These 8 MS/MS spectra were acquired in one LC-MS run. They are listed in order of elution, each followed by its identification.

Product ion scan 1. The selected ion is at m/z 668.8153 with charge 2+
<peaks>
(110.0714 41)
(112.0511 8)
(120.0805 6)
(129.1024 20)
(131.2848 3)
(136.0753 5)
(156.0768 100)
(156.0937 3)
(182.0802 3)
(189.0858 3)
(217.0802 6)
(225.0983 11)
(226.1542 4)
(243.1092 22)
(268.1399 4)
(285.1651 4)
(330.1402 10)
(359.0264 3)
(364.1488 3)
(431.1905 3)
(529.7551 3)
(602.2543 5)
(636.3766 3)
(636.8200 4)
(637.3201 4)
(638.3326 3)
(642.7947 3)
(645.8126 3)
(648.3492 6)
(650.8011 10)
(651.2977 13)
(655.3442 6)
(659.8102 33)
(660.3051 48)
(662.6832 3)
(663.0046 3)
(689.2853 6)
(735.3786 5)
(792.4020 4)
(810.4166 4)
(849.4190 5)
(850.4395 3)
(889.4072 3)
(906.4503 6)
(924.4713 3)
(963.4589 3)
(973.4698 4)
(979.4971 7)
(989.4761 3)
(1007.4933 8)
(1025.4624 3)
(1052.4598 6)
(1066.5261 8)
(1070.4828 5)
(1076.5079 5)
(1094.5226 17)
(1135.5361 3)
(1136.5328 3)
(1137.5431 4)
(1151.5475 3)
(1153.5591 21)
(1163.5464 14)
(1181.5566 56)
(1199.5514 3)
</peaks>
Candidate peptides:
- QRYSLSGGGTSSH	confident, 98%
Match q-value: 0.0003; Organism: Homo sapiens
Explained peaks: 110.07 = imm. H | 136.08 = imm. Y | 156.08 = y1 | 189.09 = internal TS | 225.10 = y2-H2O | 243.11 = y2 | 268.14 = b2-NH3 | 285.17 = b2 | 330.14 = y3 | 431.19 = y4 | 602.25 = y7 | 648.35 = b5 | 659.81 = precursor-H2O++ | 660.31 = precursor-NH3++ | 689.29 = y8 | 735.38 = b6 | 792.40 = b7 | 849.42 = b8 | 889.41 = y10 | 906.45 = b9 | 979.50 = a10 | 989.48 = b10-H2O | 1007.49 = b10 | 1052.46 = y11 | 1066.53 = a11 | 1076.51 = b11-H2O | 1094.52 = b11 | 1153.56 = a12 | 1163.55 = b12-H2O | 1181.56 = b12

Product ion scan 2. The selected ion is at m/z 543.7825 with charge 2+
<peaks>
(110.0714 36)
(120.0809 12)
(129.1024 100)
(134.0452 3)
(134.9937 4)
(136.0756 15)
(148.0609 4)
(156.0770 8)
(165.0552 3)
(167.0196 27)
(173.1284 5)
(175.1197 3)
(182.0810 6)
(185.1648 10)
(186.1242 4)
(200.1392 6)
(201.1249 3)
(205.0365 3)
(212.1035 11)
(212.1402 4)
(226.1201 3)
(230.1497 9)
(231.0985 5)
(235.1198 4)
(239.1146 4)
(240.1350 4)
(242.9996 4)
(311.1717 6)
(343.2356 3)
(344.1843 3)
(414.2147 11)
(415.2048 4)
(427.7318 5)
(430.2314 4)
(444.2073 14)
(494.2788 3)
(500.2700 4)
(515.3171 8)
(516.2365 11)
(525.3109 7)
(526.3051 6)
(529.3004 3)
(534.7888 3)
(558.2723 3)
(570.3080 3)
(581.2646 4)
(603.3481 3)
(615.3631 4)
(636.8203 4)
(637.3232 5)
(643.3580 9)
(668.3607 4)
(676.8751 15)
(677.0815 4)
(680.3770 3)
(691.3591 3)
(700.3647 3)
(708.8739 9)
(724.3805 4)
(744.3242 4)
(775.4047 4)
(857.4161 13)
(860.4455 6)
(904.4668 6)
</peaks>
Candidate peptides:
- TKIYHPNVD	confident, 99%
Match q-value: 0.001
Explained peaks: 110.07 = imm. H | 134.05 = y1 | 136.08 = imm. Y | 212.14 = b2-H2O | 230.15 = b2 | 311.17 = internal PNV | 343.24 = b3 | 414.21 = internal IYH | 427.73 = b7++ | 444.21 = y4 | 581.26 = y5 | 615.36 = a5 | 643.36 = b5 | 744.32 = y6 | 857.42 = y7

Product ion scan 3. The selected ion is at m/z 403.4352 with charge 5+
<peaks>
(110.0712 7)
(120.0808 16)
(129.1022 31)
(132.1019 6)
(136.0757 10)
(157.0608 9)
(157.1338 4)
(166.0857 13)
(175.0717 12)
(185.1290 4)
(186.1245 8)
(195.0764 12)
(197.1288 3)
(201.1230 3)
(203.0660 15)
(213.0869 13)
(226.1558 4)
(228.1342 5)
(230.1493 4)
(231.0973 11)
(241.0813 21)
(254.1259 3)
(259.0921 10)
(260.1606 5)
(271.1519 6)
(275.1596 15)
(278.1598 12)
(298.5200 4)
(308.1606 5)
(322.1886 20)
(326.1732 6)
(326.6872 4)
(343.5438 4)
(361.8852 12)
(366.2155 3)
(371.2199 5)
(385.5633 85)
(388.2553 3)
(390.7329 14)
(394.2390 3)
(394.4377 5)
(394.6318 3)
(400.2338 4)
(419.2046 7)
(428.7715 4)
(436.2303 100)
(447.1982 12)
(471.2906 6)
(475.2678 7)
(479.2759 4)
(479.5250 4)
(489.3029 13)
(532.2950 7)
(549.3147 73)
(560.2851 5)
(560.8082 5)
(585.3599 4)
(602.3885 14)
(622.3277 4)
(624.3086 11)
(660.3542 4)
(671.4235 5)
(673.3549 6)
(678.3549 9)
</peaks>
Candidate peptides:
- RRGANPKIYEGAARKLNV	fairly confident, 90%
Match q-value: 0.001; Organism: Homo sapiens
Explained peaks: 136.08 = imm. Y | 278.16 = b5++ | 298.52 = b8+++ | 326.69 = b6++ | 390.73 = b7++ | 479.28 = y9++ | 560.81 = y10++

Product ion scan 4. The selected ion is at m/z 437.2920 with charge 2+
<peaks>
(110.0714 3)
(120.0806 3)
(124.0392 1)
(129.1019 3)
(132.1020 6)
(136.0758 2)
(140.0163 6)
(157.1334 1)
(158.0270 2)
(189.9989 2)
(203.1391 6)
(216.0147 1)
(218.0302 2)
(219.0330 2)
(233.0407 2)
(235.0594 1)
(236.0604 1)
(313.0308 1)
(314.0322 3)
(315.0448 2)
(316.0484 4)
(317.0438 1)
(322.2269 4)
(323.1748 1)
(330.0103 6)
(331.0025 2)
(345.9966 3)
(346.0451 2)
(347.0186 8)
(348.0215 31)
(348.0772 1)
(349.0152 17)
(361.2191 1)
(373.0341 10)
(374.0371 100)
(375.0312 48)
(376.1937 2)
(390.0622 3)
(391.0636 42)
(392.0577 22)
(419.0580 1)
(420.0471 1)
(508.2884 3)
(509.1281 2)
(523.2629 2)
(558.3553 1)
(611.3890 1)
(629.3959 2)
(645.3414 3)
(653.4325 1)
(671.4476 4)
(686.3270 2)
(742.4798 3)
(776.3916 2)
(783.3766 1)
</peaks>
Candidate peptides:
- KKLSTIAL	fairly confident, 85%
- other	doubtful, 15%
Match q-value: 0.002
Explained peaks: 132.10 = y1 | 203.14 = y2 | 558.36 = b5 | 653.43 = b6-H2O | 671.45 = b6 | 742.48 = b7

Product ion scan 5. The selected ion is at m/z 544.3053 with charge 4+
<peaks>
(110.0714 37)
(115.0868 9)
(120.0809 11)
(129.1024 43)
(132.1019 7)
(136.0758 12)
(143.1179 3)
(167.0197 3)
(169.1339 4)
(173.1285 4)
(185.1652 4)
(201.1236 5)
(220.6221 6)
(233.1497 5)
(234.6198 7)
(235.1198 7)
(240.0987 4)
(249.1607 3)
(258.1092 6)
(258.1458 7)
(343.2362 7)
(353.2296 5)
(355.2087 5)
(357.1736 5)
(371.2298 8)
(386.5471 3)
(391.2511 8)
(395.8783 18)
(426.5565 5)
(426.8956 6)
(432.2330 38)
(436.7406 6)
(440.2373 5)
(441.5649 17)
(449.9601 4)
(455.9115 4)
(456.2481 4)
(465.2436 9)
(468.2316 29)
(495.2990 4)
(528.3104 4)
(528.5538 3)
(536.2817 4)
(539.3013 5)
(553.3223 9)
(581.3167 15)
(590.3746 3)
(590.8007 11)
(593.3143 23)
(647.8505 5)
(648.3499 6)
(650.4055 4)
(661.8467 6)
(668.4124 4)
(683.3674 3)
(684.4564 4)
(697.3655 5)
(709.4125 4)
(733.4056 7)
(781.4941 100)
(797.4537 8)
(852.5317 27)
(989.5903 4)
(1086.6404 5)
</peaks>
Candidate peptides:
- RSSHIKYICPHAPVRPVTL	confident, 99%
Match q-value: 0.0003; Organism: Homo sapiens
Explained peaks: 110.07 = imm. H | 132.10 = y1 | 136.08 = imm. Y | 173.13 = internal VT-CO | 201.12 = internal VT | 233.15 = y2 | 234.62 = b4++ | 235.12 = internal PH | 353.23 = internal PVR | 355.21 = b6++ | 391.25 = y7++ | 395.88 = b10+++ | 436.74 = b7++ | 440.24 = a4 | 441.56 = b11+++ | 465.24 = b12+++ | 468.23 = b4 | 495.30 = y9++ | 553.32 = a5 | 581.32 = b5 | 593.31 = b10++ | 661.85 = b11++ | 697.37 = b12++ | 709.41 = b6 | 733.41 = y13++ | 781.49 = y7 | 797.45 = y14++ | 852.53 = y8 | 989.59 = y9 | 1086.64 = y10

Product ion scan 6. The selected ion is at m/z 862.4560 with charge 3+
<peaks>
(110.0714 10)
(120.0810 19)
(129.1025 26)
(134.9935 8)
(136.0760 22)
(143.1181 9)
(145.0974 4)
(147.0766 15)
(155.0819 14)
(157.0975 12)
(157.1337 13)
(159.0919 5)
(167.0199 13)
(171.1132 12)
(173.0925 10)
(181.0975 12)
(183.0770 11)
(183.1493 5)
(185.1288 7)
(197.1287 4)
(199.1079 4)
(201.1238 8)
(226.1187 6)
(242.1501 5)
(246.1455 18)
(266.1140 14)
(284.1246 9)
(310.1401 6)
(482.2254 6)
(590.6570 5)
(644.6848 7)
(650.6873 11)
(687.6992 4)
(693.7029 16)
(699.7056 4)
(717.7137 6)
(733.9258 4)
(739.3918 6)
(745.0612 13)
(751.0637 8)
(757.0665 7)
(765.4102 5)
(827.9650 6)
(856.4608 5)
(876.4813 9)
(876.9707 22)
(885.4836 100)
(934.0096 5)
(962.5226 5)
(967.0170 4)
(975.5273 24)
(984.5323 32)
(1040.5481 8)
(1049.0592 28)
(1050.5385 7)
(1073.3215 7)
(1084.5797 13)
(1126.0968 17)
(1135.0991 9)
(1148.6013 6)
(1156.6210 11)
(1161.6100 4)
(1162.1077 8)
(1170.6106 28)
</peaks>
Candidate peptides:
- QLFEELRRLAPITSDPTEATAVGA	fairly confident, 90%
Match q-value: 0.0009; Organism: Homo sapiens
Explained peaks: 120.08 = imm. F | 129.10 = internal VG-CO | 143.12 = internal AV-CO | 145.10 = internal AT-CO | 147.08 = y2 | 155.08 = internal AT-H2O | 157.10 = internal VG | 157.13 = internal LA-CO | 171.11 = internal AV | 173.09 = internal AT | 181.10 = internal PT-H2O | 185.13 = internal LA | 199.11 = internal PT | 242.15 = b2 | 246.15 = y3 | 733.93 = b12++ | 827.97 = b14++ | 856.46 = precursor-H2O+++ | 876.48 = b15-H2O++ | 876.97 = b15-NH3++ | 885.48 = b15++ | 934.01 = b16++ | 975.53 = b17-H2O++ | 984.53 = b17++ | 1040.55 = b18-NH3++ | 1049.06 = b18++ | 1084.58 = b19++ | 1126.10 = b20-H2O++ | 1135.10 = b20++ | 1161.61 = b21-H2O++ | 1162.11 = b21-NH3++ | 1170.61 = b21++

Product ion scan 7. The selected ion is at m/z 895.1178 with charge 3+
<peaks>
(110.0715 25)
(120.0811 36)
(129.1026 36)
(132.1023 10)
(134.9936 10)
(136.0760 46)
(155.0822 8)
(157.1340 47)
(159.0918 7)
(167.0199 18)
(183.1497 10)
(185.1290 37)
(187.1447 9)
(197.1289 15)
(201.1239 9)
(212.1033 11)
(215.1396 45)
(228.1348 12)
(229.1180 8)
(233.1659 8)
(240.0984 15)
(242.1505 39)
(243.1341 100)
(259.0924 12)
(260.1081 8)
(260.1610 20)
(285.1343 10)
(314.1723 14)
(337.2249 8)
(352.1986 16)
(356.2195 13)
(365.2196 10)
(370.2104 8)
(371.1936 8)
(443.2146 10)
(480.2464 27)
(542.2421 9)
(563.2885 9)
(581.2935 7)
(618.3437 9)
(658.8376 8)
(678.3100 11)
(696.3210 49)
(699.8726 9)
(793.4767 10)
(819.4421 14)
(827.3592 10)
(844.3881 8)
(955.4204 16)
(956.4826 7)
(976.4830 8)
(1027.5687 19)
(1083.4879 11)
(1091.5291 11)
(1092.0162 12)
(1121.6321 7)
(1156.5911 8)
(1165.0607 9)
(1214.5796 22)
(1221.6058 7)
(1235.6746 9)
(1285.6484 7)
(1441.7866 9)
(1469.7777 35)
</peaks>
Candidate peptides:
- ALEEPNVRVLNYAPGPLDTDMQQL	fairly confident, 90%
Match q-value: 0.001; Organism: Homo sapiens
Explained peaks: 132.10 = y1 | 136.08 = imm. Y | 157.13 = a2 | 185.13 = b2 | 242.15 = y2-H2O | 243.13 = y2-NH3 | 260.16 = y2 | 314.17 = b3 | 365.22 = internal PGPL | 370.21 = y3-H2O | 371.19 = y3-NH3 | 443.21 = b4 | 480.25 = internal PGPLD | 581.29 = internal PGPLDT | 618.34 = b11++ | 699.87 = b12++ | 1121.63 = b10 | 1214.58 = y11 | 1235.67 = b11 | 1441.79 = a13 | 1469.78 = b13

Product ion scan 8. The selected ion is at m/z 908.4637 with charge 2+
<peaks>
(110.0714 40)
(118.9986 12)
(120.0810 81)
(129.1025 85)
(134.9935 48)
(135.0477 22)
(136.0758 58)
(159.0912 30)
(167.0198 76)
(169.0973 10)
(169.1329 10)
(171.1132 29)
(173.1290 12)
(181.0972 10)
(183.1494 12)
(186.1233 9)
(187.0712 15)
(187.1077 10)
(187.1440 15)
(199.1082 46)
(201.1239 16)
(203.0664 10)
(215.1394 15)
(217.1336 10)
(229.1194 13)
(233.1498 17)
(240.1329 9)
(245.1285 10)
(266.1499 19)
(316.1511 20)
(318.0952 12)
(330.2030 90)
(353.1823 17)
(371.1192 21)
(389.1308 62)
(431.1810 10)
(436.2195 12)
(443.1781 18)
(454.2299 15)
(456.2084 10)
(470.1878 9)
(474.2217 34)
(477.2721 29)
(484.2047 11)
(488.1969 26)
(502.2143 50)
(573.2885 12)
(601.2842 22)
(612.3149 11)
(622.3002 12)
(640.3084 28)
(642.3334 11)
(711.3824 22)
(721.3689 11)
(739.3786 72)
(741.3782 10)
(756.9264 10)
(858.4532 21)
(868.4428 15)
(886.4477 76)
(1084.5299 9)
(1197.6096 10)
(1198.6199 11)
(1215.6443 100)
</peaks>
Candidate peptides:
- ADSDIVPPASTWVFPTL	fairly confident, 90%
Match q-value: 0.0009; Organism: Homo sapiens
Explained peaks: 120.08 = imm. F | 159.09 = imm. W | 187.07 = b2 | 215.14 = y2-H2O | 233.15 = y2 | 266.15 = internal PPA | 316.15 = internal SDI | 318.10 = internal DSD | 330.20 = y3 | 353.18 = internal PPAS | 371.12 = b4-H2O | 389.13 = b4 | 431.18 = internal DSDI | 454.23 = internal PPAST | 474.22 = a5 | 477.27 = y4 | 484.20 = b5-H2O | 502.21 = b5 | 573.29 = a6 | 601.28 = b6 | 640.31 = internal PPASTW | 1215.64 = y11

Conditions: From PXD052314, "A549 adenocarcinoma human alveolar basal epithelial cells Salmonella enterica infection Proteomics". Organisms in this study: Escherichia coli and Homo sapiens. The study asks whether proteasome-derived peptides act as antimicrobial defense peptides and how proteasome composition changes during bacterial infection. A549 lung epithelial cells were infected with Salmonella enterica for 1 or 4 hours in triplicate and analysed by whole-cell shotgun proteomics, peptidomics of proteasome-derived peptides (MAPP) and proteasome pull-down proteomics. Recorded for this sample: strain: A549; material: cells. No protease step here; the peptides were measured undigested. The measurements used Orbitrap Exploris 480 as the mass spectrometer and HCD for fragmentation.